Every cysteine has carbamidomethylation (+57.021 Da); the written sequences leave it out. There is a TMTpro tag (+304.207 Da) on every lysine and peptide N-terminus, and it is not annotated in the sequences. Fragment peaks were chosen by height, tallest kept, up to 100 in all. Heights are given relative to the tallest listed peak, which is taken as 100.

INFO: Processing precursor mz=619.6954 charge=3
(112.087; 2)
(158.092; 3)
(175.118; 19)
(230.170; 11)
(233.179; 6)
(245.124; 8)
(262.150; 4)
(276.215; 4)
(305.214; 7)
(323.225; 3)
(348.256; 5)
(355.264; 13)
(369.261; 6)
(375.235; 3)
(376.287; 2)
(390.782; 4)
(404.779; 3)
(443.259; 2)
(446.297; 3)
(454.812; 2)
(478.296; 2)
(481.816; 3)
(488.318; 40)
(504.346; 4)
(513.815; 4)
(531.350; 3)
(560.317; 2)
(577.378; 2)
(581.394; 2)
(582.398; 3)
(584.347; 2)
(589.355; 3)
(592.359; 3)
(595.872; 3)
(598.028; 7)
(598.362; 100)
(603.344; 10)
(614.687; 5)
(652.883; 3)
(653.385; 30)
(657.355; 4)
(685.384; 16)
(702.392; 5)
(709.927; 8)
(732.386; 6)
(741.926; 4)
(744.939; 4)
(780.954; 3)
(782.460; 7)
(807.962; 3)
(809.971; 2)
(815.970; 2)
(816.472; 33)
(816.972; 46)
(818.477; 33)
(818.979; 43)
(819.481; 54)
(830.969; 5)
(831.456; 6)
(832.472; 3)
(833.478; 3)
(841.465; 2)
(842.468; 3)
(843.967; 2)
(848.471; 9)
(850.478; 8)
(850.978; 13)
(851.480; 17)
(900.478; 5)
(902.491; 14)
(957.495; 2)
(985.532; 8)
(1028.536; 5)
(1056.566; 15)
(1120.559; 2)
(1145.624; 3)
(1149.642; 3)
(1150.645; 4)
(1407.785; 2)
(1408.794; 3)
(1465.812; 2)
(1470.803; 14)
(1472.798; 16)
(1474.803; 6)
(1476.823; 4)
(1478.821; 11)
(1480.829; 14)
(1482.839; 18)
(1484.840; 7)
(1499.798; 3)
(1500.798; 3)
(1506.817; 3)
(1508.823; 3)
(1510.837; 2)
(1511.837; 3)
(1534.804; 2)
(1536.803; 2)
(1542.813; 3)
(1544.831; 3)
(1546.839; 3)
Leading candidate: KAM(ox)AVEDIISR - confident, 99%
Molecular formula: C68[13C]14H143N17[15N]4O24S | Calculated mass: 1856.0687 Da | Intensity explained: 35% | Bond coverage: 10 of 10 | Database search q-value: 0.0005 | Protein: Complement component C8 alpha chain (C8A, P07357) | Protein's organism: Homo sapiens | Residues whose order the peaks leave open: none
Assigned peaks: 175.118 -> y1, 262.150 -> y2, 375.235 -> y3, 488.318 -> y4, 603.344 -> y5, 732.386 -> y6, 831.456 -> y7, 902.491 -> y8, 1120.559 -> y10, 369.261 -> b1^2, 404.779 -> b2^2, 478.296 -> b3^2, 513.815 -> b4^2, 685.384 -> b7^2, 1482.839 -> b8, 741.926 -> b8^2, 158.092 -> y1-NH3, 245.124 -> y2-NH3, 985.532 -> y9-CH4SO, 1056.566 -> y10-CH4SO, 1465.812 -> b8-NH3, 598.362 -> prec-CH4SO^3, 112.087 -> imm. R-NH3, 305.214 -> tag ion

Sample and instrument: This one is from Homo sapiens. Enzymatic digestion was performed using trypsin. For these measurements the instrument was Orbitrap Exploris 480 and fragmentation was done by HCD.